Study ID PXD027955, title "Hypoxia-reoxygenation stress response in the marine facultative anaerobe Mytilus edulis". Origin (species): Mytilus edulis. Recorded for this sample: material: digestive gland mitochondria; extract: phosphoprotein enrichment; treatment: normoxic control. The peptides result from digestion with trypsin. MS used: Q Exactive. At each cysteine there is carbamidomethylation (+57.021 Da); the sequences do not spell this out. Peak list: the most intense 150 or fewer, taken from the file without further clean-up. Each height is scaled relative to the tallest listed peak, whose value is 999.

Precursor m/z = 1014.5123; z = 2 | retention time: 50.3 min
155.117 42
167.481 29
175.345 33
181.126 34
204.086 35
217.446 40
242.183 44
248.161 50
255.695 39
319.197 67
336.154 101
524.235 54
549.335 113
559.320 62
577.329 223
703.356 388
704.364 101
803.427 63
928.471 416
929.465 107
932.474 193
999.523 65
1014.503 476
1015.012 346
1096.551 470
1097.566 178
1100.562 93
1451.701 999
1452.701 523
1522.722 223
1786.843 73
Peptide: KLTYAPEEPAPQPSAEATK (very likely)
Modifications: none; Elemental formula: C90H142N22O31; Calculated mass: 2027.0211 Da; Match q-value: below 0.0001; Neutral mass: 2027.010 Da
Peak identities:
242.183,b2
248.161,y2
319.197,y3
336.154,internal TYA
524.235,internal PEEPA
549.335,a5
559.320,b5-H2O
577.329,b5
703.356,y7
704.364,y7 iso1
803.427,b7
928.471,y9
932.474,b8
999.523,y10
1096.551,y11
1100.562,b10
1451.701,y14
1452.701,y14 iso1
1522.722,y15
1786.843,y17